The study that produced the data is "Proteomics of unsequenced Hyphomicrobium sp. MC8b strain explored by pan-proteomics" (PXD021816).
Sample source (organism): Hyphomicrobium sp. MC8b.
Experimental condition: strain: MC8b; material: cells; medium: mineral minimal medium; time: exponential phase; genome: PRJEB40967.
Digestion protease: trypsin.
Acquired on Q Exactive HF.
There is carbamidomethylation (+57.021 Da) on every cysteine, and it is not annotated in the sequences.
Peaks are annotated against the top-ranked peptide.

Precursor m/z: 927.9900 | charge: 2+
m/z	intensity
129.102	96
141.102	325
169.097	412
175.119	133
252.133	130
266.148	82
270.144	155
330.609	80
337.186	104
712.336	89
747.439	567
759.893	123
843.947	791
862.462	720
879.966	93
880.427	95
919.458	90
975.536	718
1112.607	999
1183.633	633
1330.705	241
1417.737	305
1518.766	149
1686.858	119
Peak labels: y1 +R 175.119, y7 747.439, y8 +D 862.462, y9 +L 975.536, y10 +H 1112.607, y11 +A 1183.633, y12 +F 1330.705, y13 +S 1417.737, y14 +T 1518.766, y14++ 759.893, y16 +PA 1686.858, y16++ 843.947, b2 +PA 169.097, b3 +P 266.148, b4 +A 337.186, b9 880.427, a2 141.102, precursor-NH3++ 919.458, PAT-H2O internal 252.133, PAT internal 270.144
Best match: PAPATSFAHLDATTVLSR - 99%
Mods: none; Calculated mass: 1853.9636 Da; Mass error: +1.0 ppm; Intensity explained: 95%; Bonds covered: 11 of 17; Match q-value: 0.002; Measured neutral mass: 1853.965 Da; Order not shown by the fragments: P1-A2, A12-S17